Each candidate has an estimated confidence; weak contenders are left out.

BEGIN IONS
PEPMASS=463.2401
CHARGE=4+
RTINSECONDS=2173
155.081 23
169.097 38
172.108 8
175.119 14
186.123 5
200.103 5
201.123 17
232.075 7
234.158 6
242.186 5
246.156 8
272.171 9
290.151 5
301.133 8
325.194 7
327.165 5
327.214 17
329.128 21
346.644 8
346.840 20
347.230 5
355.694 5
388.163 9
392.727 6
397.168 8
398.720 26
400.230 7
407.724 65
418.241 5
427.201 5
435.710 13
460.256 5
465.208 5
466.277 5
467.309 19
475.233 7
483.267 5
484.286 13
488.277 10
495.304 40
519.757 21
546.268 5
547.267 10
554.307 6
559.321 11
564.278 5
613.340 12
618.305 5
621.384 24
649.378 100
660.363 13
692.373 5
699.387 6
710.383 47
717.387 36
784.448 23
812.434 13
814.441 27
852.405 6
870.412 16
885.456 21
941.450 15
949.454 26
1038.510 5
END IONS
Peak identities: {"347.230": "y3 +TVK", "484.286": "y4 +H", "613.340": "y5 +E", "710.383": "y6 +P", "355.694": "y6(2+)", "870.412": "y7 +C[+57.0215]", "435.710": "y7(2+)", "941.450": "y8 +A", "1038.510": "y9 +P", "519.757": "y9(2+)", "346.840": "y9(3+)", "327.214": "b3 +GIR", "495.304": "b5 +PA", "649.378": "b7 +PG", "325.194": "b7(2+)", "812.434": "b8 +Y", "852.405": "b16(2+)", "466.277": "y4-H2O", "692.373": "y6-H2O", "427.201": "y7-NH3(2+)", "467.309": "a5", "621.384": "a7", "784.448": "a8", "329.128": "internal PAC[+57.0215]", "465.208": "internal PEHT", "564.278": "internal PEHTV"}
Plausible peptides:
- GIRPAPGYPAC[+57.0215]PEHTVK (secure)
Elemental formula: C82H128N24O23S
Share of listed intensity explained: 49%
Cleavages seen: 11 of 16
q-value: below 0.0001
Neutral mass: 1848.931 Da
Residues the ladder does not order: G1-R3, P4-A5, P6-G7, T15-V16

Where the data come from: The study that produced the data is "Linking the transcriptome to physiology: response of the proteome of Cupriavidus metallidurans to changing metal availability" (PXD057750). Organism(s): Cupriavidus metallidurans CH34. Experimental condition: medium: Tris-buffered mineral salt medium with sodium gluconate. The peptides result from digestion with trypsin. The instrument in this experiment was Orbitrap Exploris 480; ions were fragmented by HCD.